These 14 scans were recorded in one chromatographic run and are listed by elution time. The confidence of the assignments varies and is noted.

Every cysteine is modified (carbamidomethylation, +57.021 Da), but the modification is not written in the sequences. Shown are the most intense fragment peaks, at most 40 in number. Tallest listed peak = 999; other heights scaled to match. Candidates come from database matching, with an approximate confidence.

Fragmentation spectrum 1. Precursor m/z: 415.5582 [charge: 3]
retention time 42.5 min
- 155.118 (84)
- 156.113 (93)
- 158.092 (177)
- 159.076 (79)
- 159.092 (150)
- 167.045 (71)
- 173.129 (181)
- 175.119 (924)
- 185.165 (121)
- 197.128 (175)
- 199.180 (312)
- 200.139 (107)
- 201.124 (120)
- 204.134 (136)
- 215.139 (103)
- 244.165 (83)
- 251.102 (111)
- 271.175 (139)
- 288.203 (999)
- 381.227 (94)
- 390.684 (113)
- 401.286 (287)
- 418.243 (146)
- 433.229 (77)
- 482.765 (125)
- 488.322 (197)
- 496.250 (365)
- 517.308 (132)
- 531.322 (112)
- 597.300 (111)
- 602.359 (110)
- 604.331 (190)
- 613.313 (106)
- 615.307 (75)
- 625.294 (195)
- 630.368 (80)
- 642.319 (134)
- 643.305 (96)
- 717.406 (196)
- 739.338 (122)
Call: Q[Deamidated]LRDENSLLR
How sure: fairly high
Molecular formula: C51H89N17O19 | Calculated mass: 1243.6521 Da | Backbone bonds with an ion: 5 of 9 | Neutral mass: 1243.653 Da | Order not fixed by the main ion series: Q1-E5
Explained peaks:
y1 +R	175.119
y2 +L	288.203
y3 +L	401.286
y4 +S	488.322
y5 +N	602.359
b5	643.305
y1-17	158.092
y2-17	271.175
b3-18	381.227
b4-18	496.250
b5-18	625.294
b6-18	739.338
a2	215.139
a5	615.307
int(SL-28)	173.129
int(SL)	201.124

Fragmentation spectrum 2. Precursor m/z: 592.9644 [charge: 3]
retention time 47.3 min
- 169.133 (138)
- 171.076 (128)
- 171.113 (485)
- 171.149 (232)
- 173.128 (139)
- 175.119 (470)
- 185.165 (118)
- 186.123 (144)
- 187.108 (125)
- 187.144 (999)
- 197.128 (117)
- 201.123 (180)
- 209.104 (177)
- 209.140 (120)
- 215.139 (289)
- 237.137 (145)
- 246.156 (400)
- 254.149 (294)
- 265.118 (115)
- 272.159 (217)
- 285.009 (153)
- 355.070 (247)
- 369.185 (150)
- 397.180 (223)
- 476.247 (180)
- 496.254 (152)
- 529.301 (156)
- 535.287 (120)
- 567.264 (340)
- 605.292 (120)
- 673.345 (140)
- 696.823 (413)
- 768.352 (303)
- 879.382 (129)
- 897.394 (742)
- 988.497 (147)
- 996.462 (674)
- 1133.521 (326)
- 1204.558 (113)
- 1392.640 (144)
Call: no confident match
Neutral mass: 1775.871 Da

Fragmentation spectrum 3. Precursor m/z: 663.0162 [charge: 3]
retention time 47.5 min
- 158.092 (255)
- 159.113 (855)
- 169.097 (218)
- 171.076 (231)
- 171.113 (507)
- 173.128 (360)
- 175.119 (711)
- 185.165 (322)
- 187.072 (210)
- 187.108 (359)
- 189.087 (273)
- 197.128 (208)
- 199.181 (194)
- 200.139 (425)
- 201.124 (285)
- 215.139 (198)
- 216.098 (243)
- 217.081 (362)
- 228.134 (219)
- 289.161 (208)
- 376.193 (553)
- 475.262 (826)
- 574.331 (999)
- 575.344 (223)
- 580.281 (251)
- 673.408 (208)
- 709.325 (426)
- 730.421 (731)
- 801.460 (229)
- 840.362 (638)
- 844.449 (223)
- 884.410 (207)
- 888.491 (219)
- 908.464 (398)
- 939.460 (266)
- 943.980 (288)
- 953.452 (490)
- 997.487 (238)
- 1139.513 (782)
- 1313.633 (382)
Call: VAESDRPELTSAGVVVSGGR with an M+1 precursor
How sure: high
Molecular formula: C82H140N26O31 | Calculated mass: 1985.0178 Da | Backbone bonds with an ion: 13 of 19 | Neutral mass: 1986.027 Da (M+1 peak) | Order not fixed by the main ion series: E3-E8
Explained peaks:
y1 +R	175.119
y3 +GG	289.161
y4 +S	376.193
y5 +V	475.262
y6 +V	574.331
y8 +GV	730.421
y9 +A	801.460
y10 +S	888.491
y18^2	908.464
y19^2 +A	943.980
b2 +VA	171.113
b8	884.410
b9 +L	997.487
b13	1313.633
y1-17	158.092
int(VS-28)	159.113
int(VS-18)	169.097
int(TS-18)	171.076
int(VS)	187.108
int(TS)	189.087
int(LT-18)	197.128
int(LT)	215.139
int(SAG)	216.098
int(ES)	217.081
int(AGV)	228.134

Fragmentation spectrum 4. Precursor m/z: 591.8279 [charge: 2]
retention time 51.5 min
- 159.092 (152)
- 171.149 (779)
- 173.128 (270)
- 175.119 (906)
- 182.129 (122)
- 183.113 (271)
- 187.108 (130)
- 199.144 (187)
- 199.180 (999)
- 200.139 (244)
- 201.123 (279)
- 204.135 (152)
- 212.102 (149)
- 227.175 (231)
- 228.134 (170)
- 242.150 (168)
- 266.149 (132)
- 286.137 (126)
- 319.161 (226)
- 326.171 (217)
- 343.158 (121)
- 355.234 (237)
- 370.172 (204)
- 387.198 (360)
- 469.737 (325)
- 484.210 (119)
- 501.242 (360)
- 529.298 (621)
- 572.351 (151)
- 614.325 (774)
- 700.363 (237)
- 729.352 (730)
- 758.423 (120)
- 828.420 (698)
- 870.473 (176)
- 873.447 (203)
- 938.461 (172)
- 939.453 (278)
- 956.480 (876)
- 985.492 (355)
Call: IIQVDINPDR
How sure: high
Molecular formula: C51H87N15O17 | Calculated mass: 1181.6404 Da | Backbone bonds with an ion: 7 of 9 | Neutral mass: 1181.641 Da | Order not fixed by the main ion series: P8-D9
Explained peaks:
y1 +R	175.119
y3 +PD	387.198
y4 +N	501.242
y5 +I	614.325
y6 +D	729.352
y7 +V	828.420
y8 +Q	956.480
b2 +II	227.175
b3 +Q	355.234
y3-17	370.172
y4-17	484.210
y8-18	938.461
y8-17	939.453
y8-18^2	469.737
a2	199.180
int(QV-28)	200.139
int(NP)	212.102
int(QV)	228.134
int(IQ)	242.150
int(QVD)	343.158

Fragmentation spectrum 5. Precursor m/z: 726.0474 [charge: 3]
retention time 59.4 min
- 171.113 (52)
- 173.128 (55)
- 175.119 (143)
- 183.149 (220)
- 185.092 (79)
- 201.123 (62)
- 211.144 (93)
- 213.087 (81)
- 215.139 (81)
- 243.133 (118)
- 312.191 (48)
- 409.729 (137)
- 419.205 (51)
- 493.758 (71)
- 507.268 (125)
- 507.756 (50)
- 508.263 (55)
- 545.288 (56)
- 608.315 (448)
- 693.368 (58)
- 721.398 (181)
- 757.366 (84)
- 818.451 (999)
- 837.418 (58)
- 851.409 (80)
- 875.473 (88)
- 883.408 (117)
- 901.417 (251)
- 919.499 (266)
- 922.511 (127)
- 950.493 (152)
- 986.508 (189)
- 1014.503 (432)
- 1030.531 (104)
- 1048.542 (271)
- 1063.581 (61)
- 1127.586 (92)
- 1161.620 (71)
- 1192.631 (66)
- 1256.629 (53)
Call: GLM[Oxidation]ARPDGSIIETPITANFR with an M+1 precursor
How sure: high
Molecular formula: C94H155N27O30S | Calculated mass: 2174.1154 Da | Backbone bonds with an ion: 12 of 19 | Neutral mass: 2175.120 Da (M+1 peak) | Order not fixed by the main ion series: G1-L2, M3-R5, P6-D7, G8-S9, A17-F19
Explained peaks:
y1 +R	175.119
y4 +ANF	507.268
y5 +T	608.315
y6 +I	721.398
y7 +P	818.451
y7^2	409.729
y8 +T	919.499
y9 +E	1048.542
y10 +I	1161.620
b2 +GL	171.113
b5 +M[Oxidation]AR	545.288
b7 +PD	757.366
b9 +GS	901.417
b10 +I	1014.503
b10^2	507.756
b11 +I	1127.586
b12 +E	1256.629
y3-17	419.205
y9-18	1030.531
b7-64	693.368
b9-64	837.418
b9-18	883.408
b12-64	1192.631
a10	986.508
int(SI-28)	173.128
int(PI-28)	183.149
int(PD-28)	185.092
int(SI)	201.123
int(PI)	211.144
int(PD)	213.087
int(IT)	215.139
int(IE)	243.133
int(TPI)	312.191

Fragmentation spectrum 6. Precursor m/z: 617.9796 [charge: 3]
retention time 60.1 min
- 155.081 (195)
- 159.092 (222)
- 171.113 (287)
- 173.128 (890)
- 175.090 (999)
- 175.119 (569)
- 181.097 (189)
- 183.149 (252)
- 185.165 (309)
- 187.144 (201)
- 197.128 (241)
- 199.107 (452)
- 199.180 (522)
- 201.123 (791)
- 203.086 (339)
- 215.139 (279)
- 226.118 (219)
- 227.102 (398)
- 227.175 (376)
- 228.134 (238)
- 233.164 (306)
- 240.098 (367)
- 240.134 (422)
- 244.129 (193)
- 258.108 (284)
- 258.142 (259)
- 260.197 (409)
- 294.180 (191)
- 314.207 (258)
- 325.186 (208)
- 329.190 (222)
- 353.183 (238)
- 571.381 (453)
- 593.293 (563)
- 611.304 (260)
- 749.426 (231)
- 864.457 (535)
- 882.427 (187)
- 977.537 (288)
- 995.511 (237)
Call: AMEASDKDFGDLPLTLK with an M+1 precursor
How sure: low
Neutral mass: 1850.917 Da (M+1 peak)
Explained peaks:
y2 +LK	260.197
y5 +PLT	571.381
b2 +AM	203.086
a2	175.090

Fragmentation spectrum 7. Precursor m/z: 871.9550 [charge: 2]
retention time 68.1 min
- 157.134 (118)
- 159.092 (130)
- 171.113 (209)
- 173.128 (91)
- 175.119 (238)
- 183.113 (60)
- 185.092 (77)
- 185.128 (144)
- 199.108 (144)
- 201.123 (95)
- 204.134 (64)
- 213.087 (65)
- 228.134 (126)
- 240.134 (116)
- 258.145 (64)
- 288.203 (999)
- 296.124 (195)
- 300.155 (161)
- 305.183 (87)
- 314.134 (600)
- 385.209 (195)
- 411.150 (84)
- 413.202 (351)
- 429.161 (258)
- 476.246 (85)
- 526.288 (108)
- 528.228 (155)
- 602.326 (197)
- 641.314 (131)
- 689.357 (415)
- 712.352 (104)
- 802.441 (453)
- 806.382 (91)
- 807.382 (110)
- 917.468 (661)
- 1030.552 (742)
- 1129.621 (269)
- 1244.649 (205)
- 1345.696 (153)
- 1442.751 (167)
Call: LADPTDVIDLSGAADLR with an M+1 precursor
How sure: high
Molecular formula: C74H124N20O28 | Calculated mass: 1740.8894 Da | Backbone bonds with an ion: 12 of 16 | Neutral mass: 1741.895 Da (M+1 peak) | Order not fixed by the main ion series: L1-A2, G12-D15
Explained peaks:
y1 +R	175.119
y2 +L	288.203
y6	602.326
y7 +S	689.357
y8 +L	802.441
y9 +D	917.468
y10 +I	1030.552
y11 +V	1129.621
y12 +D	1244.649
y13 +T	1345.696
y14 +P	1442.751
b2 +LA	185.128
b3 +D	300.155
b7	712.352
a2	157.134
int(PT-28)	171.113
int(LS-28)	173.128
int(LS-18)	183.113
int(DP-28)	185.092
int(PT)	199.108
int(LS)	201.123
int(DP)	213.087
int(LSG-18)	240.134
int(LSG)	258.145
int(DPT-18)	296.124
int(DPT)	314.134
int(PTDV)	413.202
int(DPTD)	429.161
int(PTDVI)	526.288
int(PTDVID)	641.314

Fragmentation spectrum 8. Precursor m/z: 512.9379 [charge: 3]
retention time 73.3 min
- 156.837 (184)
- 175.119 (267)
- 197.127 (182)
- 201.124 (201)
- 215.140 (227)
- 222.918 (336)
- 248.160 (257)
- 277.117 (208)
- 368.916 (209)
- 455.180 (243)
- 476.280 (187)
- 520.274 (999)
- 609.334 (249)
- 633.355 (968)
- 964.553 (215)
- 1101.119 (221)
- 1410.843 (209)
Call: ELDDVFAILGSQTK with an M+1 precursor
How sure: fairly high
Molecular formula: C68H110N16O24 | Calculated mass: 1534.7879 Da | Backbone bonds with an ion: 4 of 13 | Neutral mass: 1535.792 Da (M+1 peak) | Order not fixed by the main ion series: E1-V5, F6-I8, G10-Q12, T13-K14
Explained peaks:
y2 +TK	248.160
y5 +GSQ	520.274
y6 +L	633.355
y9 +FAI	964.553
b4-18	455.180
a2	215.140

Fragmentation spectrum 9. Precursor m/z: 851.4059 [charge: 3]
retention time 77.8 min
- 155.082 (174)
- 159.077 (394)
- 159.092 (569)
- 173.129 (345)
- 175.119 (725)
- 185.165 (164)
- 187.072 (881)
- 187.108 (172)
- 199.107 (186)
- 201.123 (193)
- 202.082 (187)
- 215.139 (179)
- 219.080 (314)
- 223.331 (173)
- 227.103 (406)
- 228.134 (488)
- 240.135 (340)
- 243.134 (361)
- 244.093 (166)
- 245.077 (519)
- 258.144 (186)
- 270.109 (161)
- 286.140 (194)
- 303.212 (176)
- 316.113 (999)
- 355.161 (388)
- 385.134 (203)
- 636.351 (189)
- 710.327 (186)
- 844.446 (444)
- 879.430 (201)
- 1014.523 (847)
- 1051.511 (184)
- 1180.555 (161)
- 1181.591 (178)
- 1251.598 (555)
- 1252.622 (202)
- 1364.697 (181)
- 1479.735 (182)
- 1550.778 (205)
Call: ADEASVDEALANLAETAQDFADRK with an M+2 precursor
How sure: fairly high
Molecular formula: C106H168N30O43 | Calculated mass: 2549.1882 Da | Backbone bonds with an ion: 9 of 23 | Neutral mass: 2551.196 Da (M+2 peak) | Order not fixed by the main ion series: A1-D2, A4-N12, T16-A17, Q18-D19, F20-D22, R23-K24
Explained peaks:
y2 +RK	303.212
y5 +FAD	636.351
y7 +QD	879.430
y9 +TA	1051.511
y10 +E	1180.555
y11 +A	1251.598
y12 +L	1364.697
b2 +AD	187.072
b3 +E	316.113
a2	159.077
int(ASV-18)	240.135
int(ASV)	258.144

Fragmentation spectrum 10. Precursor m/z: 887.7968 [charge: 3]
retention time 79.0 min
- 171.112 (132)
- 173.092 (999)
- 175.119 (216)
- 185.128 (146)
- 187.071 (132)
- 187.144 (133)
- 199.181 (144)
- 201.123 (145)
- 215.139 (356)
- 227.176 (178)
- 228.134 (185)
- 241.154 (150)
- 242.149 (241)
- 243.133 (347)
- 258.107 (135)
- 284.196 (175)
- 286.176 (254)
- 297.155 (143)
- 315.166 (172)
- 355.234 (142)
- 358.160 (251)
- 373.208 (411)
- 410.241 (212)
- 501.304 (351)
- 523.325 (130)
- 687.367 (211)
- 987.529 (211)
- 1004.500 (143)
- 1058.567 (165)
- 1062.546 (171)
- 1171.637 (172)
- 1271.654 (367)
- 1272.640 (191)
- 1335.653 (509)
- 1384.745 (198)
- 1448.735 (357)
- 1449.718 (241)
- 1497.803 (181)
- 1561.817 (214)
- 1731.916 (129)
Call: TALEDAASVAGLLITTEAM[Oxidation]VADKPEK with an M+1 precursor
How sure: fairly high
Molecular formula: C114H194N28O42S | Calculated mass: 2659.3626 Da | Backbone bonds with an ion: 10 of 25 | Neutral mass: 2660.369 Da (M+1 peak) | Order not fixed by the main ion series: T1-A2, E4-A10, G11-L12, T15-E17, A18-V20, A21-D22, P24-K26
Explained peaks:
y3 +PEK	373.208
y4 +K	501.304
y6 +AD	687.367
y9 +AM[Oxidation]V	1004.500
y12 +TTE	1335.653
y13 +I	1448.735
y14 +L	1561.817
y16 +GL	1731.916
b2 +TA	173.092
b3 +L	286.176
y4-18^2	242.149
y25-17^2	1271.654
int(VA)	171.112
int(AL)	185.128
int(DA)	187.071
int(IT-28)	187.144
int(LL-28)	199.181
int(IT)	215.139
int(LL)	227.176
int(VAG)	228.134
int(LE)	243.133
int(DAA)	258.107
int(GLL)	284.196
int(ADK)	315.166
int(AGLL)	355.234
int(LED)	358.160

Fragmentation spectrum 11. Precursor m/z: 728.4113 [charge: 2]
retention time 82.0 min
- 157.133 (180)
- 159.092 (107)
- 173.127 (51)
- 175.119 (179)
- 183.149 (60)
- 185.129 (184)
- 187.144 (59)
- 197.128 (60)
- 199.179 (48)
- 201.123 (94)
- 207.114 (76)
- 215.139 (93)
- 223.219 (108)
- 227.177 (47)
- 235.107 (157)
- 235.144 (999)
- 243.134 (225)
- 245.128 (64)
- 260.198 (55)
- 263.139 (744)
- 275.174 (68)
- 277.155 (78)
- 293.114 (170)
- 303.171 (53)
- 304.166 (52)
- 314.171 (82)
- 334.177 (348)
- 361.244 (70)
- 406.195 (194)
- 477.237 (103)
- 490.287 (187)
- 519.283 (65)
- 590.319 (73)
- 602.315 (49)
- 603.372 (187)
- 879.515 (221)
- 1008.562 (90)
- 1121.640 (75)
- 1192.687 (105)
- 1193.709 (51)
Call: VYALEYILETLK with an M+1 precursor
How sure: high
Molecular formula: C70H111N13O20 | Calculated mass: 1453.8068 Da | Backbone bonds with an ion: 8 of 11 | Neutral mass: 1454.808 Da (M+1 peak) | Order not fixed by the main ion series: V1-Y2, Y6-I7, L11-K12
Explained peaks:
y2 +LK	260.198
y3 +T	361.244
y4 +E	490.287
y5 +L	603.372
y7 +YI	879.515
y8 +E	1008.562
y9 +L	1121.640
y10 +A	1192.687
b2 +VY	263.139
b3 +A	334.177
b2-18	245.128
a2	235.144
int(AL-28)	157.133
int(AL)	185.129
int(TL-28)	187.144
int(TL-18)	197.128
int(IL-28)	199.179
int(YA-28)	207.114
int(TL)	215.139
int(IL)	227.177
int(YA)	235.107
int(LE)	243.134
int(YI)	277.155
int(EY)	293.114
int(ALE)	314.171
int(LEY)	406.195
int(YALE)	477.237
int(LEYI)	519.283

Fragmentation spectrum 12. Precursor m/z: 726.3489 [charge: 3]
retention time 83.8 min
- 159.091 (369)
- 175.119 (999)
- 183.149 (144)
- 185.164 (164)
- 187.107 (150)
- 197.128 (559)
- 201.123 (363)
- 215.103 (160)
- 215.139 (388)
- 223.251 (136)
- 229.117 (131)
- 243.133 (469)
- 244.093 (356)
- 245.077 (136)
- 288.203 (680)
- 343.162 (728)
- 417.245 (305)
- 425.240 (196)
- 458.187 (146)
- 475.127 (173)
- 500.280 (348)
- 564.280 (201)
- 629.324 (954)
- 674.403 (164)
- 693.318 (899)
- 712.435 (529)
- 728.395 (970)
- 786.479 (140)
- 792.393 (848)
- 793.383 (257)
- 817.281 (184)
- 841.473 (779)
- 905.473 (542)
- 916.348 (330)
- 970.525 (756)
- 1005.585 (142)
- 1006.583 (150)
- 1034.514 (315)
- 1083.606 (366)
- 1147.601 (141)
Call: VDQVDDDELLELVEM[Oxidation]EIR with an M+1 precursor
How sure: high
Molecular formula: C91H150N22O37S | Calculated mass: 2175.0253 Da | Backbone bonds with an ion: 12 of 17 | Neutral mass: 2176.025 Da (M+1 peak) | Order not fixed by the main ion series: V1-D2, V4-E8
Explained peaks:
y1 +R	175.119
y2 +I	288.203
y3 +E	417.245
y4 +M[Oxidation]	564.280
y5 +E	693.318
y6 +V	792.393
y7 +L	905.473
y8 +E	1034.514
y9 +L	1147.601
b2 +VD	215.103
b3 +Q	343.162
b8	916.348
y4-64	500.280
y5-64	629.324
y6-64	728.395
y7-64	841.473
y8-64	970.525
y9-64	1083.606
a2	187.107
int(DQVD)	458.187
int(DDDE)	475.127

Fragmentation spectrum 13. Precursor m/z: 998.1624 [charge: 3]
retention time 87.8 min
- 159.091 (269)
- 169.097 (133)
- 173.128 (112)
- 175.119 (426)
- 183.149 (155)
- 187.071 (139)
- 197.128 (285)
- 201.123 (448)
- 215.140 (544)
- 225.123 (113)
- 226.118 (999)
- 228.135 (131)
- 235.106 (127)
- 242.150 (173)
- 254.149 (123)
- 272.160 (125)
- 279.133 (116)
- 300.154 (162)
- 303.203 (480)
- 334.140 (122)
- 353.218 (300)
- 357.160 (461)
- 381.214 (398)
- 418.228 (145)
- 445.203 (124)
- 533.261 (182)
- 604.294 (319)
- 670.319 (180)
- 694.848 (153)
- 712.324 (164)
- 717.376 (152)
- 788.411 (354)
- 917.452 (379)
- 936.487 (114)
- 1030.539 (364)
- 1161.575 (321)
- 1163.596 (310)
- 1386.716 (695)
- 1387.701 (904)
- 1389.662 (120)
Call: ELGVEDSLVNFEGLTPQMIEALADDGVK with an M+3 precursor
How sure: low
Could also be: ELGVEDSLVN[Deamidated]FEGLTPQMIEALADDGVK with an M+2 precursor - very low; ELGVEDSLVNFEGLTPQ[Deamidated]MIEALADDGVK with an M+2 precursor - very low
Deamidation and a 13C precursor both add about 1 Da.
Neutral mass: 2991.465 Da (M+3 peak)
Explained peaks, taking the likeliest candidate:
y3 +GVK	303.203
y4 +D	418.228
y5 +D	533.261
y6 +A	604.294
y7 +L	717.376
y8 +A	788.411
y9 +E	917.452
y10 +I	1030.539
y11 +M	1161.575
y13 +PQ	1386.716
b3 +ELG	300.154
b13	1389.662
b2-18	225.123
b4-18	381.214
b7-18	712.324
a2	215.140
a3	272.160
int(SL-28)	173.128
int(EG)	187.071
int(SL)	201.123
int(PQ)	226.118
int(FEG)	334.140
int(PQM)	357.160
int(PQMIEA)	670.319

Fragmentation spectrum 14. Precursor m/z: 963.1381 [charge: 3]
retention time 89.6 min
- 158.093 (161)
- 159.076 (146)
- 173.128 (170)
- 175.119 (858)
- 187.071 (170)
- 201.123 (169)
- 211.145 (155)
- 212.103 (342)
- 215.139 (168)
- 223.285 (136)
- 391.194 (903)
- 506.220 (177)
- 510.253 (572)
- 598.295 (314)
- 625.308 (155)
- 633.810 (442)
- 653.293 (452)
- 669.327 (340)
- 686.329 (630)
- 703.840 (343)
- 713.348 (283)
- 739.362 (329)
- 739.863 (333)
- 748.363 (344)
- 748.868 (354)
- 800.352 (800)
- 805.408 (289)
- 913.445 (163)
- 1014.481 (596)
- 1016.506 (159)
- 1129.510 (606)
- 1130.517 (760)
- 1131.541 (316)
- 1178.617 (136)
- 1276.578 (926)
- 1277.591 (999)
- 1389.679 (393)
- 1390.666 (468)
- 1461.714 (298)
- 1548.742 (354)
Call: VM[Oxidation]RPGEPPTVDAASALFDTLFFDSER with an M+3 precursor
How sure: fairly high
Could also be: VMRP[Oxidation]GEPPTVDAASALFDTLFFDSER with an M+3 precursor - very low
The site of the modification is ambiguous.
Molecular formula: C128H194N32O42S | Calculated mass: 2883.3749 Da | Backbone bonds with an ion: 14 of 25 | Neutral mass: 2886.392 Da (M+3 peak) | Order not fixed by the main ion series: V1-E6, P7-D11, S14-A15, S24-E25
Explained peaks, taking the likeliest candidate:
y1 +R	175.119
y3 +SE	391.194
y4 +D	506.220
y5 +F	653.293
y6 +F	800.352
y7 +L	913.445
y8 +T	1014.481
y9 +D	1129.510
y10 +F	1276.578
y11 +L	1389.679
b6	686.329
b11^2	598.295
b12^2 +A	633.810
b13^2 +A	669.327
b15^2 +SA	748.363
y1-17	158.093
b12-17^2	625.308
b14-18^2	703.840
b15-18^2	739.362
b15-17^2	739.863
int(AS)	159.076
int(TV-28)	173.128
int(GE)	187.071
int(TV)	201.123
int(TL)	215.139
int(PPTVD)	510.253
b15^2 M+1	748.868
y9 M+1	1130.517
y10 M+1	1277.591

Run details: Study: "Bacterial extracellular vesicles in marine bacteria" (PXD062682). Experimental condition: organism: marine metagenome; setting: surface seawater, about 6 m depth, South Pacific Ocean. The proteins were cleaved with trypsin. These are HCD spectra acquired on Q Exactive HF.